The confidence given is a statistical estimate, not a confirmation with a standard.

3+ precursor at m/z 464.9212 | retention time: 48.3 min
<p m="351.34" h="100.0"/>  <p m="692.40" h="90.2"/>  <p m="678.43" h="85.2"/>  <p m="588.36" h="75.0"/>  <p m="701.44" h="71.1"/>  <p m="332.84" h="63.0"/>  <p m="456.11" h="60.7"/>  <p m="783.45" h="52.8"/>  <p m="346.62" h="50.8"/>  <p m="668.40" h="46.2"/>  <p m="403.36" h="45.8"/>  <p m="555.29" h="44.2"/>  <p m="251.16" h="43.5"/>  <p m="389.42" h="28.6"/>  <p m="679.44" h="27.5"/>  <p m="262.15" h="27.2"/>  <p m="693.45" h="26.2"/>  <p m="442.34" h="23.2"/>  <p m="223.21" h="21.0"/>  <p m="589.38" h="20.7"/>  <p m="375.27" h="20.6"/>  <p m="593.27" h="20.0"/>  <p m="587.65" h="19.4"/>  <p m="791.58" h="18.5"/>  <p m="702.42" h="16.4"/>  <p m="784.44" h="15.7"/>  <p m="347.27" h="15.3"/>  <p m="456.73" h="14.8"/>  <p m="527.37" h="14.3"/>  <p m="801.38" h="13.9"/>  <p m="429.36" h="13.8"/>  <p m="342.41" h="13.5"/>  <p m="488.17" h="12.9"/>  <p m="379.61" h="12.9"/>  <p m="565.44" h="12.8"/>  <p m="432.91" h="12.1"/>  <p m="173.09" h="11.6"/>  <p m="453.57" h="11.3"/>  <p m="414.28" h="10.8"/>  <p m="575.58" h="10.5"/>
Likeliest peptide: GHEIVGVIENTPK (near certain)
Modified residues: none
Precursor error: +0.6 ppm
Matched intensity: 48%
Bonds covered: 6 of 12
Taxon: Staphylococcus aureus
Observed mass: 1391.742 Da
Order not shown by the fragments: H2-V5, E9-T11, P12-K13
Ions assigned:
- y_5, 588.36
- y_6, 701.44
- y_6(2+), 351.34
- y_8(2+), 429.36
- y_12(2+), 668.40
- b_6, 593.27
- b_7, 692.40
- b_7(2+), 346.62
- b_8(2+), 403.36
- b_11(2+), 575.58
- y_4-NH3, 442.34
- y_6-H2O(2+), 342.41
- y_5 13C, 589.38
- b_7 13C, 693.45
- y_6 13C, 702.42

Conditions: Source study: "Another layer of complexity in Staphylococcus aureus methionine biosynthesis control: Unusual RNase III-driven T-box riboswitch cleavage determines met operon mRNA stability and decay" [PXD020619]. Source species: Staphylococcus aureus subsp. aureus str. Newman. Glass-bead lysis, TCEP reduction, iodoacetamide alkylation, tryptic in-solution digest, C18 ZipTip desalting; nanoLC (20 cm C18, 180 min acetonitrile gradient) on Orbitrap Elite/Velos Pro, full scan at 60,000 resolution, top-20 CID MS/MS in ion trap. Protease used: trypsin. The fragments were produced by CID. Low-resolution MS/MS; allow 0.5 m/z on fragment masses.